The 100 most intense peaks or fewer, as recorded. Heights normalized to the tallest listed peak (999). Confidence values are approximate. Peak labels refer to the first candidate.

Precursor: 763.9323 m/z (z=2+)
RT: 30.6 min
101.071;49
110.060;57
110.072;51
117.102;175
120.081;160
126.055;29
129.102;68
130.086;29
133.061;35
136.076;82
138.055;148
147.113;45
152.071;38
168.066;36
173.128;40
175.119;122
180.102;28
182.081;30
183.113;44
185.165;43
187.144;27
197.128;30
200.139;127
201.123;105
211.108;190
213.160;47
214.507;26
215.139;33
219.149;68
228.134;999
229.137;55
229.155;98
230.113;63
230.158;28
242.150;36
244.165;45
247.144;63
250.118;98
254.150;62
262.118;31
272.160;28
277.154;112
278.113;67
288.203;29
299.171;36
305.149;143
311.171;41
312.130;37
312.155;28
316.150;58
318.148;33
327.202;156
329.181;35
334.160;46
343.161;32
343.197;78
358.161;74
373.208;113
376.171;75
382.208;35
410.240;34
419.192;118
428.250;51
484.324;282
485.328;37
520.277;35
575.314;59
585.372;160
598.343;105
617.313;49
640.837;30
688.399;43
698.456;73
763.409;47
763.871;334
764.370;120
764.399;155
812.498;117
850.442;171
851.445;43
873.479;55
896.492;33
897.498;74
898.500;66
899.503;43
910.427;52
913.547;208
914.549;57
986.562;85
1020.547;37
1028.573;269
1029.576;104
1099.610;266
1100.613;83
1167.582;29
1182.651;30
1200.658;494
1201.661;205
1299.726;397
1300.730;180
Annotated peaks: 175.119 is y1, 484.324 is y4, 585.372 is y5, 698.456 is y6, 812.498 is y7, 913.547 is y8, 1028.573 is y9, 1099.610 is y10, 1200.658 is y11, 1299.726 is y12, 228.134 is b2, 327.202 is b3, 428.250 is b4, 1182.651 is y11-H2O, 211.108 is b2-NH3, 410.240 is b4-H2O, 200.139 is a2, 173.128 is internal-VT-CO, 183.113 is internal-VT-H2O, 185.165 is internal-LV-CO, 187.144 is internal-LT-CO, 197.128 is internal-LT-H2O, 201.123 is internal-VT, 213.160 is internal-LV, 215.139 is internal-LT, 254.150 is internal-VTA-H2O, 272.160 is internal-VTA, 311.171 is internal-QVT-H2O, 329.181 is internal-QVT, 101.071 is imm Q, 229.137 is b2 M+1, 485.328 is y4 M+1, 914.549 is y8 M+1, 1029.576 is y9 M+1, 1100.613 is y10 M+1, 1201.661 is y11 M+1, 1300.730 is y12 M+1
Best candidate: VQVTADTNLTPLVR (very strong)
Formula: C66H115N19O22
Calculated mass: 1525.8464 Da
Precursor error: +2.4 ppm
Share of listed intensity explained: 55%
Bond coverage: 10 of 13
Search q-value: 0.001
Source protein: DUF58 domain-containing protein (JBJ86_04010, A0AAN5PI40)
Protein's organism: Legionella pneumophila
Specificity: one end was not made by the enzyme

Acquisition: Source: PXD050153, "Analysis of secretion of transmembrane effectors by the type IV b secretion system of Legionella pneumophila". Species sampled: Legionella pneumophila. Digested with trypsin. MS2 spectra: HCD, acquired on Q Exactive.